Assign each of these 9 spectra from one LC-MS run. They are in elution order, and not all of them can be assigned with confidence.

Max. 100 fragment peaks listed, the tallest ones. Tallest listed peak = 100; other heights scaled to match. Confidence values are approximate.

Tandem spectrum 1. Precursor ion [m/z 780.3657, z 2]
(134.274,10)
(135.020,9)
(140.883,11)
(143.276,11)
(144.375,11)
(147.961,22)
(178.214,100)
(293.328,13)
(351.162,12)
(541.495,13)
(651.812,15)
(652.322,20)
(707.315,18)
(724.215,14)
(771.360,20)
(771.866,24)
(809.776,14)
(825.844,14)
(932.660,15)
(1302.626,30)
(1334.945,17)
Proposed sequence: unassigned
Measured neutral mass: 1558.717 Da

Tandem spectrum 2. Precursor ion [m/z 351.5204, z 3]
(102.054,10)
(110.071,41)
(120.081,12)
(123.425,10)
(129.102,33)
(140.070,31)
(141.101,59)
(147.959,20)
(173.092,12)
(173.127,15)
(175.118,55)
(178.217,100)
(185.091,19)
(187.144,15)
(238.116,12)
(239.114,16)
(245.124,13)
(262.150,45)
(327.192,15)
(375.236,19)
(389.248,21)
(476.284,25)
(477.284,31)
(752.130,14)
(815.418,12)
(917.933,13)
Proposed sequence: none found
Measured neutral mass: 1051.539 Da

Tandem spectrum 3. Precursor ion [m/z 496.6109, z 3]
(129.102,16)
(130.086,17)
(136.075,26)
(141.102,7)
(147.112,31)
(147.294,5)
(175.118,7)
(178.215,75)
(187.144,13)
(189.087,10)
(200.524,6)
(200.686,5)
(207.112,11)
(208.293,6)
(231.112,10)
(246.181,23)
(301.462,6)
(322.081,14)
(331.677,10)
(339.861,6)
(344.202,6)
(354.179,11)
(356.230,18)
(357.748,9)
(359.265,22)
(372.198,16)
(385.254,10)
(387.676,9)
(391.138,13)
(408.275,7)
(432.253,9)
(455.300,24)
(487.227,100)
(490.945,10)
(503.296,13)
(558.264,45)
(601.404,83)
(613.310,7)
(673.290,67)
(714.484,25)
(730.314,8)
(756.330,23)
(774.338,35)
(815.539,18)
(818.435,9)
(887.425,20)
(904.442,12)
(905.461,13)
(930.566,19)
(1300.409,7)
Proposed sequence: none found
Measured neutral mass: 1486.811 Da

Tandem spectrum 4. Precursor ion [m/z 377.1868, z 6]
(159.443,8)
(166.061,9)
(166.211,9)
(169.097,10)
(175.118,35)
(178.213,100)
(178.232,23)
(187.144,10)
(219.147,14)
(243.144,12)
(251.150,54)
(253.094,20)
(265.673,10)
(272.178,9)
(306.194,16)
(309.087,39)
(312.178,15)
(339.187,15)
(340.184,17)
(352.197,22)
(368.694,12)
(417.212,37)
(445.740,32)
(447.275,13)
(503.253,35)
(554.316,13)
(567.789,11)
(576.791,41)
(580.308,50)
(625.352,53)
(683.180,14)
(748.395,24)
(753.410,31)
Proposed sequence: no peptide assigned
Measured neutral mass: 2257.077 Da

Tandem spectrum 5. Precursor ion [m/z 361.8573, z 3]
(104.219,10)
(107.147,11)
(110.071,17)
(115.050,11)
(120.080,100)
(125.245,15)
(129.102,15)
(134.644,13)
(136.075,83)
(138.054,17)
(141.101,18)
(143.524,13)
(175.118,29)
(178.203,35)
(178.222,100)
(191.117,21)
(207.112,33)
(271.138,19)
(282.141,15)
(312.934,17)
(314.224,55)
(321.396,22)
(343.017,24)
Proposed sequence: not identified
Measured neutral mass: 1082.550 Da

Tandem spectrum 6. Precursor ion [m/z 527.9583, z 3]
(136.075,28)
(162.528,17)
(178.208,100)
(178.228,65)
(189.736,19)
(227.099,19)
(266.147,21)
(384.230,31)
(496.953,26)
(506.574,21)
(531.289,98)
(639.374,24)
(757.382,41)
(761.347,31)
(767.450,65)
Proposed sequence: K[+114.0429]PVSIVSPEPGTTR, 60%; else anything else, 40%
Measured neutral mass: 1580.853 Da
Peak assignments:
  531.289 y5
  757.382 y7
  639.374 b5
  266.147 y5^2

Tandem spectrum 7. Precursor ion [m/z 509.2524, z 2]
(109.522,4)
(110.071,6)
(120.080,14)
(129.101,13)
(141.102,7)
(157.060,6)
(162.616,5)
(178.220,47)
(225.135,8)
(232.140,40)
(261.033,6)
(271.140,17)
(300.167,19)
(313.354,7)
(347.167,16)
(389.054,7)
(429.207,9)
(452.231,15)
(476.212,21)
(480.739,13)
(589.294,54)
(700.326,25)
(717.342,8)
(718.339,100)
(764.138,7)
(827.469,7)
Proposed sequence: unassigned
Measured neutral mass: 1016.490 Da

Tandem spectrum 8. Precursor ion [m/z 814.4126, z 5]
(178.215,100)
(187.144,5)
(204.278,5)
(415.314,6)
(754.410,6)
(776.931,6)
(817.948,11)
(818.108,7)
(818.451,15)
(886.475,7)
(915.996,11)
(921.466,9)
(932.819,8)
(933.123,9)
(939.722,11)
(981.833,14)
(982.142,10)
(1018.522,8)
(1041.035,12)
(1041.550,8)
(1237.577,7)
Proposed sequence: unknown
Measured neutral mass: 4067.027 Da

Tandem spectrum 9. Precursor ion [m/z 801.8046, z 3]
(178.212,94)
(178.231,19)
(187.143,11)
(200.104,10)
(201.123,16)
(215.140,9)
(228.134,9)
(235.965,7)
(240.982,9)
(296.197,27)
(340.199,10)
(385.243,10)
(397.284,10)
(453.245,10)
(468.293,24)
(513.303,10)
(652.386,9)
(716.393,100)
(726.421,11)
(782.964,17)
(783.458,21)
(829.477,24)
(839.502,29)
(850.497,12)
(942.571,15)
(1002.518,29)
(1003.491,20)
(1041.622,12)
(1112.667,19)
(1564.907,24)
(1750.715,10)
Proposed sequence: no confident match
Measured neutral mass: 2402.392 Da

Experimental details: Sample origin: Homo sapiens. Experimental condition: strain: HEK293T; material: cells; genotype: mysterin RING finger and RZ finger mutant (H4014N/H4509A) overexpression; extract: K-ε-GG ubiquitin remnant peptide enrichment. enzyme=trypsin. Tandem mass spectra were obtained on Orbitrap Fusion Lumos by means of HCD fragmentation.